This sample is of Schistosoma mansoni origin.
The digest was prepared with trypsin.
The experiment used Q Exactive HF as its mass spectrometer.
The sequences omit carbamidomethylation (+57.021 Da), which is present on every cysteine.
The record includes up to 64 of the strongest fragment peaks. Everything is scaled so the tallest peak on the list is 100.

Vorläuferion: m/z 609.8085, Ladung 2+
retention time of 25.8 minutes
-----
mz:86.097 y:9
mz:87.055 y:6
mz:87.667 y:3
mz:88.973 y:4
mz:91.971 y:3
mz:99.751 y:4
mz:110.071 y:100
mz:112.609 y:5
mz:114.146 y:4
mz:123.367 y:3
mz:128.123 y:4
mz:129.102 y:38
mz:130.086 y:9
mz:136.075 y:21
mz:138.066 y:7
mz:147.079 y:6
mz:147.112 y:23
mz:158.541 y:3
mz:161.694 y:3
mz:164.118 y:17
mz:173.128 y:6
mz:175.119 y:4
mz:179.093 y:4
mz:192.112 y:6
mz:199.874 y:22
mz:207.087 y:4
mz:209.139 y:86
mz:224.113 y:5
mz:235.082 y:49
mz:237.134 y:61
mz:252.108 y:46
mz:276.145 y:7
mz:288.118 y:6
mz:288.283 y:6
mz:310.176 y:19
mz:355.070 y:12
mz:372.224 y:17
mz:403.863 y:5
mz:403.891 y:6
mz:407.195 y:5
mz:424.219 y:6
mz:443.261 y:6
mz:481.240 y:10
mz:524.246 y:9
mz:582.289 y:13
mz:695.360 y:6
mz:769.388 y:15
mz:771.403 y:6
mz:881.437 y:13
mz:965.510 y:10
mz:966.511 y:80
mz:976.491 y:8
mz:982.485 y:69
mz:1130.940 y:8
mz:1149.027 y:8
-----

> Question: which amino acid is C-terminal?
K = lysine.

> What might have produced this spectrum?
HVTGEITGNYK
Estimated probability: 0.99

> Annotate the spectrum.
86.097  imm(L/I)
87.055  imm(N)
110.071  imm(H)
129.102  y1-H2O
130.086  y1-NH3
136.075  imm(Y)
147.112  y1
209.139  a2
237.134  b2
288.118  internal TGE
310.176  y2
407.195  y3-NH3
424.219  y3
481.240  y4
524.246  b5
582.289  y5
881.437  y8
982.485  y9
Looks chimeric with: NHPVYYAGPAK [z=2] - b2 252.108, y4 372.224, y5 443.261, y7 769.388, y9 965.510